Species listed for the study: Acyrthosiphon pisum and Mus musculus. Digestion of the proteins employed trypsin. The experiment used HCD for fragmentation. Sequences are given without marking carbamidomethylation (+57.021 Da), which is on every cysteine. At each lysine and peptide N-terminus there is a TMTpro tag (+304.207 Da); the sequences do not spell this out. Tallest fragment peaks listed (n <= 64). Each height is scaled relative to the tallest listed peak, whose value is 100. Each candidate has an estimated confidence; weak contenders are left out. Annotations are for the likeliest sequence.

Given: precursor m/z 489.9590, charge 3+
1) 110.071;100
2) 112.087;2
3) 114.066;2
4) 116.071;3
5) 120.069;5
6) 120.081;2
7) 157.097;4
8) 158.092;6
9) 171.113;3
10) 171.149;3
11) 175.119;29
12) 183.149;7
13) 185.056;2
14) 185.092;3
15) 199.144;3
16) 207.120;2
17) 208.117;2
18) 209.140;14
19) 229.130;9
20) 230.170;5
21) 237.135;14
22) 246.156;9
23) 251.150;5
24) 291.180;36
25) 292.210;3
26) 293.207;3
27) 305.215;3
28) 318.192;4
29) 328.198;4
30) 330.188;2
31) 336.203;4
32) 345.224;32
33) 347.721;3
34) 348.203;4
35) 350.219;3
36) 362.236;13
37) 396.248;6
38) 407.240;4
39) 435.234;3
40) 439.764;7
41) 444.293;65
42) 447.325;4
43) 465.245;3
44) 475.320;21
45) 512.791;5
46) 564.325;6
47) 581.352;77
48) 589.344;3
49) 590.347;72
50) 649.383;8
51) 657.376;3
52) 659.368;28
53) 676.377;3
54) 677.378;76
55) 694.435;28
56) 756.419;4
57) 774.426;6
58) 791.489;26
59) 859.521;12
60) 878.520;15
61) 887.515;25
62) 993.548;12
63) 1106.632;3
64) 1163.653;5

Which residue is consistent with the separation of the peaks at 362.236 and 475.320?
Delta = 113.084; match: leucine or isoleucine (L/I) (residue mass 113.084).

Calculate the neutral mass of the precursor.
(m/z − 1.00728) × 3 = 1466.855 Da.

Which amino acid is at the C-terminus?
R (arginine).

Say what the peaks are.
110.071 [H immonium]; 581.352 [y5+]; 677.378 [b4+]; 590.347 [b3+]; 444.293 [y4+]; 291.180 [y5++]; 345.224 [y3+]; 175.119 [y1+]; 659.368 [b4-H2O+]; 694.435 [y6+]; 791.489 [y7+]; 887.515 [b6+]; 475.320 [b2+]; 878.520 [y8+]; 237.135 [int HV]; 209.140 [int HV-CO]; 362.236 [b1+]; 993.548 [y9+]; 859.521 [a6+]; 229.130 [y2-NH3+]; 246.156 [y2+]; 649.383 [a4+]; 439.764 [y8++]; 396.248 [y7++]; 564.325 [y5-NH3+]; 158.092 [y1-NH3+]; 774.426 [b5+]; 512.791 [b7++]; 251.150 [int LH]; 447.325 [a2+]; 157.097 [int SP-CO]; 336.203 [int HVV]; 407.240 [int HVVA]; 348.203 [int PLH]; 756.419 [b5-H2O+]; 328.198 [y3-NH3+]; 1106.632 [y10+]; 185.092 [int SP]; 350.219 [int LHV]; 305.215 [cleaved tag]; 199.144 [int VV]; 435.234 [int SPLH]; 171.149 [int VV-CO]; 171.113 [int VA]; 347.721 [y6++]; 112.087 [R-NH3 immonium]

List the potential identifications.
GLDSPLHVVAR
Conf.: 99%